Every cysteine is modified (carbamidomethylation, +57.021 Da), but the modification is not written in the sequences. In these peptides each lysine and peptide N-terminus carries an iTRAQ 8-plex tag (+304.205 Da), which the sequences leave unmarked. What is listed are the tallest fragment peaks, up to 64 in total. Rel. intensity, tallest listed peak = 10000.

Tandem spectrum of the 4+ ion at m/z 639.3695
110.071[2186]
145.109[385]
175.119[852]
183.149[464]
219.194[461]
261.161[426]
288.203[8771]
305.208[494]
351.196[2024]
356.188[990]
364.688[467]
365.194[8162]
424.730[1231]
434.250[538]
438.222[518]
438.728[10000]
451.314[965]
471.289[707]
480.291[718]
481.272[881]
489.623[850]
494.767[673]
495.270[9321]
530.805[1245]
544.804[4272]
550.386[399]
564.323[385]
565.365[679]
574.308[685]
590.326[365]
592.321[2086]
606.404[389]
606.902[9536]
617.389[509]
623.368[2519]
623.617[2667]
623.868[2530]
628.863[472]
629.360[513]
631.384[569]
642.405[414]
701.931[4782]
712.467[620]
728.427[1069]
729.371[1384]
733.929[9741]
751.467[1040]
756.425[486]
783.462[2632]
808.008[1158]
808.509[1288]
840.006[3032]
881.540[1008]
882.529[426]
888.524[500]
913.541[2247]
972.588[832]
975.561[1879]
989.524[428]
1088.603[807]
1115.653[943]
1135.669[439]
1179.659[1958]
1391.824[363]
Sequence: EGTHFLVPIIQRPVIM[Oxidation]DIR (low); alternatively EGTHFIVPIIQRPVIM[Oxidation]DIR (low)
The I/L forms fit the peaks equally well.
Ions assigned (first sequence): 175.119 = y1; 288.203 = y2; 628.863 = y10²⁺; 733.929 = y12²⁺; 489.623 = y12³⁺; 783.462 = y13²⁺; 840.006 = y14²⁺; 913.541 = y15²⁺; 434.250 = b1; 592.321 = b3; 729.371 = b4; 365.194 = b4²⁺; 438.728 = b5²⁺; 989.524 = b6; 495.270 = b6²⁺; 1088.603 = b7; 544.804 = b7²⁺; 756.425 = b17³⁺; 701.931 = y12-CH4SO²⁺; 751.467 = y13-CH4SO²⁺; 808.008 = y14-CH4SO²⁺; 881.540 = y15-CH4SO²⁺; 574.308 = b3-H2O; 356.188 = b4-H2O²⁺; 564.323 = a3; 623.368 = precursor-CH4SO⁴⁺; 261.161 = int. FL; 110.071 = H immonium; 623.617 = precursor-CH4SO⁴⁺+i; 623.868 = precursor-CH4SO⁴⁺+2i; 629.360 = y10²⁺+i; 808.509 = y14-CH4SO²⁺+i

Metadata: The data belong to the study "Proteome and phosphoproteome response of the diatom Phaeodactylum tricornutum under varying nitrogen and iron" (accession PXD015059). The sample was prepared from Phaeodactylum tricornutum. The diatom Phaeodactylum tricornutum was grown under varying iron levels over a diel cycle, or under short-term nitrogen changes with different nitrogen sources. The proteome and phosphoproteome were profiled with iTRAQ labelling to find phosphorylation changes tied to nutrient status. Sample conditions: material: cells. The protein sample was treated with trypsin for digestion. Source instrument: LTQ Orbitrap Velos.